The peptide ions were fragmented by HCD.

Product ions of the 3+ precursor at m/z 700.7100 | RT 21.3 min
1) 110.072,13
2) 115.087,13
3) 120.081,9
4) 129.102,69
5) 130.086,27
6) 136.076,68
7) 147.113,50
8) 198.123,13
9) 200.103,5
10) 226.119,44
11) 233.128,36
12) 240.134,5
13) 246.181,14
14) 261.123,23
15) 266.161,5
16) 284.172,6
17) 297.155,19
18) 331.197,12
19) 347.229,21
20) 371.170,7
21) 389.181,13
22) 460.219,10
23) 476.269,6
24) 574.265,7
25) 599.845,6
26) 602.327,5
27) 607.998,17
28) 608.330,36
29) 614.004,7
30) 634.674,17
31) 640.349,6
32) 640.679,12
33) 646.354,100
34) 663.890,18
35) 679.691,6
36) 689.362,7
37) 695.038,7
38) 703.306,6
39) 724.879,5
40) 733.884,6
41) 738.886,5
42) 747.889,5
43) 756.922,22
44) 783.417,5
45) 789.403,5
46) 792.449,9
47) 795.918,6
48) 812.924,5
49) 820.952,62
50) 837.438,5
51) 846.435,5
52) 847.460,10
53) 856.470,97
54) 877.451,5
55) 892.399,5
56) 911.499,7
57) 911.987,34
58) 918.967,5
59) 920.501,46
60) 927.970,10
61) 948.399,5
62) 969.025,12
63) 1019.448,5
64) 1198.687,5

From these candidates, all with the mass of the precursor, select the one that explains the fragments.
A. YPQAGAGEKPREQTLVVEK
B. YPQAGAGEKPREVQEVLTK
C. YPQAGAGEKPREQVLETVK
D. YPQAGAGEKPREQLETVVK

Candidate C. The matched b and y ions number 13 for A, 13 for B, 18 for C and 15 for D.

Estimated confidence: 99%
Matched peaks:
m/z 129.10: y1-H2O
m/z 130.09: y1-NH3
m/z 136.08: Y immonium
m/z 147.11: y1
m/z 198.12: int PQ-CO
m/z 200.10: int QA
m/z 226.12: int PQ
m/z 233.13: a2
m/z 246.18: y2
m/z 261.12: b2
m/z 297.16: int PQA
m/z 347.23: y3
m/z 371.17: b3-H2O
m/z 389.18: b3
m/z 460.22: b4
m/z 476.27: y4
m/z 599.85: y10 2+
m/z 614.00: y17 3+
m/z 646.35: y18 3+
m/z 663.89: y11 2+
m/z 695.04: p-NH3 3+
m/z 756.92: y13 2+
m/z 812.92: b15 2+
m/z 820.95: y15 2+
m/z 847.46: y16-H2O 2+
m/z 856.47: y16 2+
m/z 877.45: b16 2+
m/z 911.50: y17-H2O 2+
m/z 911.99: y17-NH3 2+
m/z 918.97: b17-H2O 2+
m/z 920.50: y17 2+
m/z 927.97: b17 2+
m/z 969.03: y18 2+
m/z 1198.69: y10